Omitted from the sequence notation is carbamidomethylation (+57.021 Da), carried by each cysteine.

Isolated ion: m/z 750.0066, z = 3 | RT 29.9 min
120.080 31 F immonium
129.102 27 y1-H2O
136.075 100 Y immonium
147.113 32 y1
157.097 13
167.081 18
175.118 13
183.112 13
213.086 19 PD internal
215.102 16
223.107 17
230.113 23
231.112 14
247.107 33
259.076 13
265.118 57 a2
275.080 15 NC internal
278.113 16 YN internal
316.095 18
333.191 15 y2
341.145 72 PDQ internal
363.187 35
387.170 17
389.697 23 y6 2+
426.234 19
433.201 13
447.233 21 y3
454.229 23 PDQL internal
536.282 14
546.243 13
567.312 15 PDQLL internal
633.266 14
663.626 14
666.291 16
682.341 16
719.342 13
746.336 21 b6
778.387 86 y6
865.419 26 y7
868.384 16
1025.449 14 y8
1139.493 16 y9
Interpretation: EYPDQLLSYNCSPSFNWK [weak]; else EYPDQILSYNCSPSFNWK [weak]
Observed mass: 2246.998 Da

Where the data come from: Sample details: material: biological traces on historical clothing; extract: SDS-PAGE single band, trypsin digest. Peptides were produced with trypsin as the protease. MS instrument: Orbitrap Astral.